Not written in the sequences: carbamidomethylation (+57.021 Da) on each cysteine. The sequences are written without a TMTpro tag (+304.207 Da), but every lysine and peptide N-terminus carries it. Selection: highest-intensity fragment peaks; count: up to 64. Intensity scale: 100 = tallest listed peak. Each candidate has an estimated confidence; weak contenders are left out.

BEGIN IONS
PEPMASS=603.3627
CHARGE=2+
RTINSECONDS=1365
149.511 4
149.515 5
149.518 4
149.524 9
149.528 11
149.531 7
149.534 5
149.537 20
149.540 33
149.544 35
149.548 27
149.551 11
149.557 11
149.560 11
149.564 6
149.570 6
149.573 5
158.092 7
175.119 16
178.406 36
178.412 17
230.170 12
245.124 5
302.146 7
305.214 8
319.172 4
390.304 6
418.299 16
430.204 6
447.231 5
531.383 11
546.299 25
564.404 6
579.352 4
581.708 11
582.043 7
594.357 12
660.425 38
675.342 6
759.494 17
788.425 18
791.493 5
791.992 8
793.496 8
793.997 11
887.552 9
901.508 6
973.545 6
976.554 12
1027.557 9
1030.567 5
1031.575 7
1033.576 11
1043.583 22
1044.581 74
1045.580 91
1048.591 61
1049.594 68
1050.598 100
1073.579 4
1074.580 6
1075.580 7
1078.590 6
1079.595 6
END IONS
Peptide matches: {"LLEVQGSR": "99%"}
Modifications: only the fixed ones
Theoretical neutral mass: 1204.7100 Da
Explained intensity: 20%
Backbone bonds with an ion: 6 of 7
Protein's organism: Homo sapiens
Neutral mass: 1204.711 Da
Residues whose order the peaks leave open: G6-S7
Fragment matches: y1-NH3 at 158.092; y1 at 175.119; y2-NH3 at 245.124; y3-NH3 at 302.146; tag ion at 305.214; y3 at 319.172; a1 at 390.304; b1 at 418.299; y4-NH3 at 430.204; y4 at 447.231; b2 at 531.383; y5 at 546.299; precursor-H2O^2+ at 594.357; b3 at 660.425; y6 at 675.342; b4 at 759.494; y7 at 788.425; b5 at 887.552

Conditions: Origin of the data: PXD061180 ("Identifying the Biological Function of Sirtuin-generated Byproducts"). The sample under study is from Homo sapiens. Peptides were produced with trypsin as the protease. Instrument: Orbitrap Fusion Lumos, HCD.